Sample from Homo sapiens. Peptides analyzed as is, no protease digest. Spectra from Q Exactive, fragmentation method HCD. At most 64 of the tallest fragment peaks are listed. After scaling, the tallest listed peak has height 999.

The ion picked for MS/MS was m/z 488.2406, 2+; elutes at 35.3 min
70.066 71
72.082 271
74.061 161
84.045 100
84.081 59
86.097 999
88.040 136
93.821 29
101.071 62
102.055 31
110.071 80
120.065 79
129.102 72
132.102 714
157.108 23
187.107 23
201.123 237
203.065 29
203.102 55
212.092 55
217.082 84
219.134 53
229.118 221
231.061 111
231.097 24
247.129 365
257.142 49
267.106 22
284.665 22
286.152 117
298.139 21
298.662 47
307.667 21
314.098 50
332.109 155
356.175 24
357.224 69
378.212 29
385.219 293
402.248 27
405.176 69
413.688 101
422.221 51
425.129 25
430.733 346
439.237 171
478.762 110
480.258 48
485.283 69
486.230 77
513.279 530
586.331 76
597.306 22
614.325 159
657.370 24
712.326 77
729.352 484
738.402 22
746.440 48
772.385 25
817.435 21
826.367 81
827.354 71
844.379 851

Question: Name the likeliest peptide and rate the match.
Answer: {"REVTQDDL": "probable, 95%"}

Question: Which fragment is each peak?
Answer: 86.097: Imm-L/I, 844.379: b7+, 132.102: y1+, 729.352: b6+, 247.129: y2+, 385.219: b3+, 72.082: Imm-V, 201.123: int. VT, 229.118: y2-H2O+, 74.061: Imm-T, 614.325: b5+, 88.040: Imm-D, 286.152: b2+, 231.061: int. DD, 413.688: b7-H2O++, 84.045: Imm-E-H2O, 826.367: b7-H2O+, 712.326: b6-NH3+, 586.331: a5+, 827.354: b7-NH3+, 357.224: a3+, 101.071: Imm-Q, 298.662: b5-H2O++, 102.055: Imm-E, 203.065: int. DD-CO, 356.175: b6-H2O++, 307.667: b5++

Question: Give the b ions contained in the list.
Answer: b2, b3, b5, b6 and b7.

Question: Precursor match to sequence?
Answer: Referenced to the computed m/z of 488.2407, the error is -0.2 ppm.

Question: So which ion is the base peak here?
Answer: The ion Imm-L/I gives the peak at m/z 86.097; it corresponds to the immonium ion of leucine or isoleucine.

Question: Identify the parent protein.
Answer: Mediator of RNA polymerase II transcription subunit 26 (MED26, O95402), residues 545 to 552.